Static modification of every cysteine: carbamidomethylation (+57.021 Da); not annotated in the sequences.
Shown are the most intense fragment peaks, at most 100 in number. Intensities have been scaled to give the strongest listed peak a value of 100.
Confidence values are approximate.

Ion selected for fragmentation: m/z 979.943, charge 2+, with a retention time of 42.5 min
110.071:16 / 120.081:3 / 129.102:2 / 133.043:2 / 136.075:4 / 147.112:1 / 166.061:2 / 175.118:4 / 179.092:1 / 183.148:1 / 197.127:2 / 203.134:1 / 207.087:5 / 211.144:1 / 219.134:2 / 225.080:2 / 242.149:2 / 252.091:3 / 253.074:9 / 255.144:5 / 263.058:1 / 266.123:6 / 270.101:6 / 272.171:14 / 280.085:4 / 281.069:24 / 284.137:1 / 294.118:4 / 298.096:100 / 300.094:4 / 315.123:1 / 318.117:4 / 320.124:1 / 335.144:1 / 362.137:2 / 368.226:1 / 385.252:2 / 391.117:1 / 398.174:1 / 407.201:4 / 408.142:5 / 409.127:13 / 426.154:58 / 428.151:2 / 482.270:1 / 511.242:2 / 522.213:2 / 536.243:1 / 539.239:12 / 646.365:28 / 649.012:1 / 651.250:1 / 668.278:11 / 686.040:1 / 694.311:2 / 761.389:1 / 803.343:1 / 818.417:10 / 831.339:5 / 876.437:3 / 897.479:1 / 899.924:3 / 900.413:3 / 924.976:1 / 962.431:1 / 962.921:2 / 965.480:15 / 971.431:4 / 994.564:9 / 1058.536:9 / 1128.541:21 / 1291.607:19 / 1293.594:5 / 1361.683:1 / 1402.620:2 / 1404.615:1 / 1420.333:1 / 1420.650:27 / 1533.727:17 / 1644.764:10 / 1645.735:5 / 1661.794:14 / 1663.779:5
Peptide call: CHQIEYYFGDFNLPR, 99%
Taxon: Homo sapiens | Neutral mass: 1957.871 Da | Stretches of unproven order: F11-N12
Assigned peaks: 298.096 (b(2)) | 426.154 (b(3)) | 646.365 (y(5)) | 1420.650 (y(11)) | 1128.541 (y(9)) | 1291.607 (y(10)) | 1533.727 (y(12)) | 110.071 (immonium H) | 965.480 (y(8)) | 272.171 (y(2)) | 1661.794 (y(13)) | 409.127 (b(3)-NH3) | 539.239 (b(4)) | 668.278 (b(5)) | 1644.764 (y(13)-NH3) | 818.417 (y(7)) | 270.101 (a(2)) | 266.123 (internal HQ) | 255.144 (y(2)-NH3) | 408.142 (b(3)-H2O) | 831.339 (b(6)) | 280.085 (b(2)-H2O) | 175.118 (y(1)) | 971.431 (prec-NH3^2) | 136.075 (immonium Y) | 120.081 (immonium F) | 899.924 (y(14)^2) | 242.149 (internal QI) | 511.242 (a(4)) | 522.213 (b(4)-NH3) | 133.043 (a(1)) | 385.252 (y(3)) | 803.343 (a(6)) | 183.148 (internal LP-CO) | 320.124 (internal FGD) | 761.389 (y(6)) | 211.144 (internal LP) | 651.250 (b(5)-NH3) | 482.270 (y(4)-NH3) | 368.226 (y(3)-NH3)

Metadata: This one is from Homo sapiens. Conditions of this sample: run type: fraction series; strain: HCCLM3; material: cells; health: hepatocellular carcinoma; method: Q Exactive, data-dependent LC-MS/MS. Fragmented by HCD.